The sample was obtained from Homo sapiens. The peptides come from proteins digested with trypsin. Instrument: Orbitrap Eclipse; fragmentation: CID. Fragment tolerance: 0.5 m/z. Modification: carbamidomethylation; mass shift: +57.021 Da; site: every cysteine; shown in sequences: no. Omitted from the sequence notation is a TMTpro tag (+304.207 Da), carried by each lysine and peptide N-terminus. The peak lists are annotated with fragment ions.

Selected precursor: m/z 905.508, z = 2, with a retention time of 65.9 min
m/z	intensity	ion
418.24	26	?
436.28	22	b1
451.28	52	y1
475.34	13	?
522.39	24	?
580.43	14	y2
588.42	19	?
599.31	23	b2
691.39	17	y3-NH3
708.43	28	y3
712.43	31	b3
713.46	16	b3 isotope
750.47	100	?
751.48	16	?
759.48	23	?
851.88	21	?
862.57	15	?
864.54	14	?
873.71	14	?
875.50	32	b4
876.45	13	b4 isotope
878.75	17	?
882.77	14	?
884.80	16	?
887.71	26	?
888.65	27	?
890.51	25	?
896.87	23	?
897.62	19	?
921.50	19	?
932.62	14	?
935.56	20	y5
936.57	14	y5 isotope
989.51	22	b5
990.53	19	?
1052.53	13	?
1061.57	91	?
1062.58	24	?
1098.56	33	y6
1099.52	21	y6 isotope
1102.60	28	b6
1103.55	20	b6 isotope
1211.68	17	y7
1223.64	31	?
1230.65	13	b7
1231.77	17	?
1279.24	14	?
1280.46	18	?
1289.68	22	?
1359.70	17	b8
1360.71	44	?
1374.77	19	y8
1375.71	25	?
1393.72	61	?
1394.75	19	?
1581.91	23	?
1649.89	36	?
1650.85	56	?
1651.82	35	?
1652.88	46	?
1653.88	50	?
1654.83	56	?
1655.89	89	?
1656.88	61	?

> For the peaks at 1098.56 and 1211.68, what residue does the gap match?
The residue mass of leucine or isoleucine (L/I) is 113.08, which matches the gap of 113.12.

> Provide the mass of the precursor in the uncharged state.
Neutral mass = 2 × (m/z − 1.00728) = 1809.001 Da.

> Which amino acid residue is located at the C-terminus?
Lysine, symbol K.

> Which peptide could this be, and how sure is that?
MYLYNIQEK
Confidence in the match: 0.99

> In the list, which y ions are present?
y1, y2, y3, y5, y6, y7 and y8.

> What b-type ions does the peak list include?
b1, b2, b3, b4, b5, b6, b7 and b8.